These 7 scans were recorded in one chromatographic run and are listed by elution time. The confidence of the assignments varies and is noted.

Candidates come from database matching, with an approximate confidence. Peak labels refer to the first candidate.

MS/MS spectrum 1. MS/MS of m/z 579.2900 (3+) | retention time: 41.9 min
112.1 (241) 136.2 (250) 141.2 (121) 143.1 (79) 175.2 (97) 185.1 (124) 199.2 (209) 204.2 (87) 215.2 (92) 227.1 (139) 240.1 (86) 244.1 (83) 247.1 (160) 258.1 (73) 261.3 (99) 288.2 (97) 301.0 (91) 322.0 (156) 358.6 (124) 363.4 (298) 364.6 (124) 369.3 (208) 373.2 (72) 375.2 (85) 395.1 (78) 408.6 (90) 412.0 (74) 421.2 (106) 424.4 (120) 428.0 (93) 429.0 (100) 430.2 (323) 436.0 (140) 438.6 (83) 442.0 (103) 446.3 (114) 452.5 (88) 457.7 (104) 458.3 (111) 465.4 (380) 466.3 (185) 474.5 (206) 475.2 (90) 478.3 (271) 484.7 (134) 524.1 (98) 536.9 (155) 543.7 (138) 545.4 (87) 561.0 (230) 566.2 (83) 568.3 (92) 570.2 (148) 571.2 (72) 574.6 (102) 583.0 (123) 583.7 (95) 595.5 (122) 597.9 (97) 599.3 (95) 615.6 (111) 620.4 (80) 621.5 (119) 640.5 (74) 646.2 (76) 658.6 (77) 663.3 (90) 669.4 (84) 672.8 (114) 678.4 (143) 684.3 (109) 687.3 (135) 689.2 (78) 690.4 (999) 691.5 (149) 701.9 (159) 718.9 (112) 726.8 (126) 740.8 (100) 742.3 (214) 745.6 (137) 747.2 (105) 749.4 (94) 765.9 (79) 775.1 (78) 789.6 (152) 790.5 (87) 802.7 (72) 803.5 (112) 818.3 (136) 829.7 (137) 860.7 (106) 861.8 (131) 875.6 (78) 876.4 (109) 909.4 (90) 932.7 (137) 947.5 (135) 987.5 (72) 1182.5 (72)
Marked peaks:
* 175.2 = y1+
* 363.4 = y3+
* 478.3 = y4+
* 690.4 = y6+
* 789.6 = y7+
* 860.7 = y8+
* 373.2 = b7++
* 876.4 = b8+
* 947.5 = b9+
* 474.5 = b9++
* 524.1 = b10++
* 258.1 = y2-H2O+
* 465.4 = b9-H2O++
* 215.2 = a2+
* 691.5 = y6+ isotope
* 790.5 = y7+ isotope
Matches: {"NQHPPGNMAVLVN(+0.98)STR": "95%"}
Modifications: deamidation on N13; Formula: C72H118N24O24S; Calculated mass: 1734.8472 Da; Explained intensity: 25%; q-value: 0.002

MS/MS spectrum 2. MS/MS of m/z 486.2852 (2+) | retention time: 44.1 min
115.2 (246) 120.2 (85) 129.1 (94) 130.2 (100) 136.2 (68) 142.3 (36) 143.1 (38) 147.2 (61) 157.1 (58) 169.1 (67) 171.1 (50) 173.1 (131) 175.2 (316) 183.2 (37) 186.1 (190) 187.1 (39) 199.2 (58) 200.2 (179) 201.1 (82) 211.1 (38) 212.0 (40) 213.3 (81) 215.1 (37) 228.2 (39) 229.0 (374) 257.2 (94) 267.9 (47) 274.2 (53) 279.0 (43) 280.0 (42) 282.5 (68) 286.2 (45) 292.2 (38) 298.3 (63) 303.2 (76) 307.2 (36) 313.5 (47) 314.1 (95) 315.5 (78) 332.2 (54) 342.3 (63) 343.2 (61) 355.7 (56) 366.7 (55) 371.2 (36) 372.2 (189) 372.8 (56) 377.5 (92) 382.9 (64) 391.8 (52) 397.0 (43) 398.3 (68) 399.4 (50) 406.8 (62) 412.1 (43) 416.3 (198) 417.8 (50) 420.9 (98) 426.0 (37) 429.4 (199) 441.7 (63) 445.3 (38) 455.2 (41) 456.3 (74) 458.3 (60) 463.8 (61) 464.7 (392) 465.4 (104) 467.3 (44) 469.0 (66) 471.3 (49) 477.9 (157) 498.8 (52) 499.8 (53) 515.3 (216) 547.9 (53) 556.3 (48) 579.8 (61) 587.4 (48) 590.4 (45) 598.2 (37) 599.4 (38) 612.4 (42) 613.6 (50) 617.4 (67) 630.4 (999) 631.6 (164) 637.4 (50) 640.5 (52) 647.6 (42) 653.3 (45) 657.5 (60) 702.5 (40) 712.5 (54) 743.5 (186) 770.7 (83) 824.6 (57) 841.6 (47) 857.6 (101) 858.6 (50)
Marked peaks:
* 175.2 = y1+
* 303.2 = y2+
* 416.3 = y3+
* 515.3 = y4+
* 630.4 = y5+
* 743.5 = y6+
* 857.6 = y7+
* 115.2 = b1+
* 229.0 = b2+
* 342.3 = b3+
* 556.3 = b5+
* 612.4 = y5-H2O+
* 211.1 = b2-H2O+
* 314.1 = a3+
* 429.4 = y7++ or a4+
* 631.6 = y5+ isotope
* 858.6 = y7+ isotope
Matches: {"(+43.01)-ANIDVLKR": "90%"}
Modifications: carbamylation on the N-terminus; Formula: C41H74N14O13; Calculated mass: 970.5560 Da; Explained intensity: 38%; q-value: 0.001

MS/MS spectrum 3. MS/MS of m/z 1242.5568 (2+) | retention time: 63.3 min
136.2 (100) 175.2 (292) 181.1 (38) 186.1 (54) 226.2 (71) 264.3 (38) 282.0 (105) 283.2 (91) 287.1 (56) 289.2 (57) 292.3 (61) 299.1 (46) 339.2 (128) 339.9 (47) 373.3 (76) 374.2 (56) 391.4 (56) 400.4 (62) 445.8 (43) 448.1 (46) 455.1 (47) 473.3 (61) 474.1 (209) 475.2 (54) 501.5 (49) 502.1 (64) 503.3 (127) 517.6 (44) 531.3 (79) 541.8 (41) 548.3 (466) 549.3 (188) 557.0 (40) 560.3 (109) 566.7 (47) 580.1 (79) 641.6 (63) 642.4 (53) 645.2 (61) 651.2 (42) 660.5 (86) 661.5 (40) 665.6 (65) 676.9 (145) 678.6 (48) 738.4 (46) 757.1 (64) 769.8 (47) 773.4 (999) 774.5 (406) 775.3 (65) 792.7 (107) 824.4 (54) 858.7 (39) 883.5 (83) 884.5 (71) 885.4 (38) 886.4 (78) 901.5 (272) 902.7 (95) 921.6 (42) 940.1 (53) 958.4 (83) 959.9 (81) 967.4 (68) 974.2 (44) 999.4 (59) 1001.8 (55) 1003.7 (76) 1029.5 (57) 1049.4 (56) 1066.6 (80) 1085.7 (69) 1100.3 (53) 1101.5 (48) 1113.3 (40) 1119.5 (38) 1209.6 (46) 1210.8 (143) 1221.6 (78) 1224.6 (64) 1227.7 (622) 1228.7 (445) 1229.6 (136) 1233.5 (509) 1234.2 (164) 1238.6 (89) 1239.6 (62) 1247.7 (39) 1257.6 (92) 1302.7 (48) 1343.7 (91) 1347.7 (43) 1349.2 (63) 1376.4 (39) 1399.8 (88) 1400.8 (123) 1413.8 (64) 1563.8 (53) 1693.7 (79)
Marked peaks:
* 175.2 = y1+
* 548.3 = y4+
* 773.4 = y6+
* 901.5 = y7+
* 1029.5 = y8+
* 1227.7 = y10+
* 1399.8 = y12+
* 186.1 = b2+
* 299.1 = b3+
* 792.7 = b8+
* 921.6 = b9+
* 287.1 = y2-NH3+
* 531.3 = y4-NH3+
* 883.5 = y7-H2O+
* 1209.6 = y10-H2O+
* 282.0 = b3-NH3+
* 339.2 = b4-NH3+
* 501.5 = b5-H2O+
* 502.1 = b5-NH3+
* 660.5 = b7-NH3+
* 1066.6 = b10-H2O+
* 1238.6 = b12-H2O+
* 1693.7 = b16-NH3+
* 1233.5 = precursor-H2O++
* 136.2 = Y immonium
* 549.3 = y4+ isotope
* 661.5 = b7-NH3+ isotope
* 774.5 = y6+ isotope
* 902.7 = y7+ isotope
* 1228.7 = y10+ isotope
Matches: {"QGLGYGTDEYGDPTQQPQPFER selected as M+1": "50%", "QGLGYGTDEYGDPTQ(+0.98)QPQPFER": "10%"}

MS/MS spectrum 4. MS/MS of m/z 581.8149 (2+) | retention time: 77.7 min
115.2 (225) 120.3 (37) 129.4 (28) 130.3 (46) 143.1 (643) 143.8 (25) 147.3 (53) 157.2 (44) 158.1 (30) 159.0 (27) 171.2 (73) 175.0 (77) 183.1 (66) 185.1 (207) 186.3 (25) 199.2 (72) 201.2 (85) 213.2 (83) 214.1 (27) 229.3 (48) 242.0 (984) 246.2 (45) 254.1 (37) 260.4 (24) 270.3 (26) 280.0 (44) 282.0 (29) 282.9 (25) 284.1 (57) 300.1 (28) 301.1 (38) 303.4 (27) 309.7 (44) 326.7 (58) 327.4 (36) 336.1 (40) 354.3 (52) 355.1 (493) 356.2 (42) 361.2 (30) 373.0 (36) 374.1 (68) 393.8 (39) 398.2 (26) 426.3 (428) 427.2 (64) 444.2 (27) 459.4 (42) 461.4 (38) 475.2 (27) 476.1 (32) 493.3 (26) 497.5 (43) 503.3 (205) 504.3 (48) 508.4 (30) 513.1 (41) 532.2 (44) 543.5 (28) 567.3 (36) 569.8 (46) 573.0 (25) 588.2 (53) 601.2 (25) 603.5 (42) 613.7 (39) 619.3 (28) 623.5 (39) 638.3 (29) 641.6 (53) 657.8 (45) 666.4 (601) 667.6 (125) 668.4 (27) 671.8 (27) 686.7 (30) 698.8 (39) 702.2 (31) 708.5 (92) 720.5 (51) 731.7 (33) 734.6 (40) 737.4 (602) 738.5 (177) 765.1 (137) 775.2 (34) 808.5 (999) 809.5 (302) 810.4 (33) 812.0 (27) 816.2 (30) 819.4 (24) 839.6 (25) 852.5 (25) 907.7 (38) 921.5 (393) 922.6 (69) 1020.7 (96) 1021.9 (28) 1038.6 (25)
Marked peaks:
* 175.0 = y1+
* 246.2 = y2+
* 374.1 = y3+
* 503.3 = y4+
* 666.4 = y5+
* 737.4 = y6+
* 808.5 = y7+
* 921.5 = y8+
* 1020.7 = y9+
* 143.1 = b1+
* 242.0 = b2+
* 355.1 = b3+
* 426.3 = b4+
* 497.5 = b5+
* 115.2 = a1+
* 427.2 = b4+ isotope
* 504.3 = y4+ isotope
* 667.6 = y5+ isotope
* 738.5 = y6+ isotope
* 809.5 = y7+ isotope
* 922.6 = y8+ isotope
Matches: {"(+43.01)-VVIAAYEQAR": "90%"}
Modifications: carbamylation on the N-terminus; Formula: C51H83N15O16; Calculated mass: 1161.6142 Da; Explained intensity: 67%; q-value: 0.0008

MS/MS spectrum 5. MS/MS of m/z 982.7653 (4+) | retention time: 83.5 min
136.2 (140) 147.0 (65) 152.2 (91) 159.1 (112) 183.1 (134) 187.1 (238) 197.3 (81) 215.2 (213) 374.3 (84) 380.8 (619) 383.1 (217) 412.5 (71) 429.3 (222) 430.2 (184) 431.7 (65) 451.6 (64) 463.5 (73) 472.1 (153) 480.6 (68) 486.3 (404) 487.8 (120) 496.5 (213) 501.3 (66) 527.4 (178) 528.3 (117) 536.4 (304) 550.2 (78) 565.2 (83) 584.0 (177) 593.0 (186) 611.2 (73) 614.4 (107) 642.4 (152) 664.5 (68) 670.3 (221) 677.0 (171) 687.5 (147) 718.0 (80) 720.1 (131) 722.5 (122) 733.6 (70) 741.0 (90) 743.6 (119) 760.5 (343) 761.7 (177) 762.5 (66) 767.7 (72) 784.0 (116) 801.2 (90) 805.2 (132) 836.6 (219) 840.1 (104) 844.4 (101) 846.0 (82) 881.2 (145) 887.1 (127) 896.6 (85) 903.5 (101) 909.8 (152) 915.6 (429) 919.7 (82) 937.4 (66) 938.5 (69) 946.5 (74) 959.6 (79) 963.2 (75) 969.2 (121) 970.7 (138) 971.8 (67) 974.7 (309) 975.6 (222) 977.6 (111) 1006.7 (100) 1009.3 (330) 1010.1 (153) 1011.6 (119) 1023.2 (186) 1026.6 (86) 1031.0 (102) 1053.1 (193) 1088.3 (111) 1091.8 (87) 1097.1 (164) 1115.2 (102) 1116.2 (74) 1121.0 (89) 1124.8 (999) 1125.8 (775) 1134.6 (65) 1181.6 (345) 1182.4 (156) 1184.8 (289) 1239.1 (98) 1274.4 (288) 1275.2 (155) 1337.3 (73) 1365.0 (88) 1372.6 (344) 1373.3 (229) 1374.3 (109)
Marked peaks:
* 147.0 = y1+
* 846.0 = y16++
* 1009.3 = y19++
* 1053.1 = y20++
* 1124.8 = y22++
* 1181.6 = y23++
* 1372.6 = y26++
* 915.6 = y26+++
* 215.2 = b2+
* 565.2 = b5+
* 733.6 = b7+
* 974.7 = b9+
* 487.8 = b9++
* 536.4 = b10++
* 1184.8 = b11+
* 593.0 = b11++
* 784.0 = b14++
* 197.3 = b2-H2O+
* 187.1 = a2+
* 159.1 = W immonium
* 975.6 = b9+ isotope
Matches: {"TLPPRAPLQPIPVWIGSSPTEGAMALAREEQ(+0.98)EAQASK": "20%", "TLPPRAPLQPIPVWIGSSPTEGAMALAREEQEAQ(+0.98)ASK": "10%"}
The peaks do not settle the modification site.

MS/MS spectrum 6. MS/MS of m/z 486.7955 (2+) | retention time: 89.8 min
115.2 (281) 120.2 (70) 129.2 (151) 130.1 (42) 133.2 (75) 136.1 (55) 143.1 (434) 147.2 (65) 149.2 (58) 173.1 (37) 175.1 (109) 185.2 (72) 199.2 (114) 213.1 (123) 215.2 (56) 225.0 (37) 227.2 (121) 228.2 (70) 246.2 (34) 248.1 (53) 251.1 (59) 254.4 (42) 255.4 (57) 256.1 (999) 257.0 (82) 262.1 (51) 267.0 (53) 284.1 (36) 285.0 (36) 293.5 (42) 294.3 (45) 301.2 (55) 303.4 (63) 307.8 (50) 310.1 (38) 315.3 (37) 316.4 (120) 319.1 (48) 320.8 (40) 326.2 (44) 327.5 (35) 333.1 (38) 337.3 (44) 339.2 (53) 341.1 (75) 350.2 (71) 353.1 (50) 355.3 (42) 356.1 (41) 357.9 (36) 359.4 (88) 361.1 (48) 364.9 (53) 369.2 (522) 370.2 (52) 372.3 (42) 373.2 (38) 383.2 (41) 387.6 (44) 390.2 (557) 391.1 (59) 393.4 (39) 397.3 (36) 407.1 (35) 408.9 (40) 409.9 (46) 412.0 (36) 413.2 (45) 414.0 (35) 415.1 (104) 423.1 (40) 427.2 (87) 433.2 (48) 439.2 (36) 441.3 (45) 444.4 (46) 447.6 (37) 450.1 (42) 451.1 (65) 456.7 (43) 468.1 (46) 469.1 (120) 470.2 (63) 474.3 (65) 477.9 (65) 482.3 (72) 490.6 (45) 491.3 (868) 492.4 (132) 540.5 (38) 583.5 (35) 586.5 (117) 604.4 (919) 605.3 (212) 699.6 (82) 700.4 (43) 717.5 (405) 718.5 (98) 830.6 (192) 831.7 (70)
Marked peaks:
* 175.1 = y1+
* 262.1 = y2+
* 333.1 = y3+
* 390.2 = y4+
* 491.3 = y5+
* 604.4 = y6+
* 717.5 = y7+
* 359.4 = y7++
* 830.6 = y8+
* 143.1 = b1+
* 256.1 = b2+
* 369.2 = b3+
* 482.3 = b4+
* 583.5 = b5+
* 115.2 = a1+
* 370.2 = b3+ isotope
* 391.1 = y4+ isotope
* 492.4 = y5+ isotope
* 605.3 = y6+ isotope
* 718.5 = y7+ isotope
* 831.7 = y8+ isotope
Matches: {"(+43.01)-VLLLTGASR": "90%"}
Modifications: carbamylation on the N-terminus; Formula: C42H77N13O13; Calculated mass: 971.5764 Da; Explained intensity: 58%; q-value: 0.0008

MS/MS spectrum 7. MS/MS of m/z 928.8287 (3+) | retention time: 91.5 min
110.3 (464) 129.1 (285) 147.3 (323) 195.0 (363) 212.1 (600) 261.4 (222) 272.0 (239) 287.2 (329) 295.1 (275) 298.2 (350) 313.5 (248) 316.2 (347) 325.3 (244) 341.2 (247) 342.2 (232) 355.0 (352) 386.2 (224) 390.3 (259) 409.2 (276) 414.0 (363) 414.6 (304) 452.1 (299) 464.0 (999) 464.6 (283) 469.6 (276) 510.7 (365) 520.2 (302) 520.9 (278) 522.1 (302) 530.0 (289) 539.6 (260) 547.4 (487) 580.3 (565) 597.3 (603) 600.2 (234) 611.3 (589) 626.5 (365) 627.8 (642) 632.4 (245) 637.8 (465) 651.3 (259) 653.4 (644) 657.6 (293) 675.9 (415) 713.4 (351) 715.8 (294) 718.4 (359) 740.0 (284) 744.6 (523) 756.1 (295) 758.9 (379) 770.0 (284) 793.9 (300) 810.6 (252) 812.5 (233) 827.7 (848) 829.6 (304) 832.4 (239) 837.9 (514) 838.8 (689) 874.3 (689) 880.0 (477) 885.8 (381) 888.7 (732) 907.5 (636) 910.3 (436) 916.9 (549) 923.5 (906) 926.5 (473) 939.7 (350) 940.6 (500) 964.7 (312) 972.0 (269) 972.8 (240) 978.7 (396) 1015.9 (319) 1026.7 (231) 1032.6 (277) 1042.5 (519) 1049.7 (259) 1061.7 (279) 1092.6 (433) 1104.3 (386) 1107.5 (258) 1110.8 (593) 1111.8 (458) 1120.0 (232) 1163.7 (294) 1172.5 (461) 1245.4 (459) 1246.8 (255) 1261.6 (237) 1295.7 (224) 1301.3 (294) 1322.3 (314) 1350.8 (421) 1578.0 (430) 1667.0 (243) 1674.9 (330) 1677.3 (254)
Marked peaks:
* 147.3 = y1+
* 409.2 = y3+
* 653.4 = y5+
* 1350.8 = y11+
* 1578.0 = y13+
* 1674.9 = y14+
* 1295.7 = y23++
* 827.7 = b8+
* 414.6 = b8++
* 926.5 = b9+
* 464.0 = b9++
* 1110.8 = b11+
* 129.1 = y1-H2O+
* 110.3 = H immonium
* 1111.8 = b11+ isotope
Matches: {"HGFTSLLAVIAPNLPC(+57.02)KPNTLMFN(+0.98)K": "70%", "HGFTSLLAVIAPNLPC(+57.02)KPN(+0.98)TLMFNK": "10%"}
The peaks do not settle the modification site.

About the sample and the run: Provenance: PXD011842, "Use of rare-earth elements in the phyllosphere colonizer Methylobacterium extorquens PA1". In terms of species, the sample is from Methylorubrum extorquens PA1. Experimental condition: strain: PA1; material: bacterial cells. Protease: trypsin. Instrument: Orbitrap Fusion, HCD. Expect fragment mass errors of up to 0.5 m/z.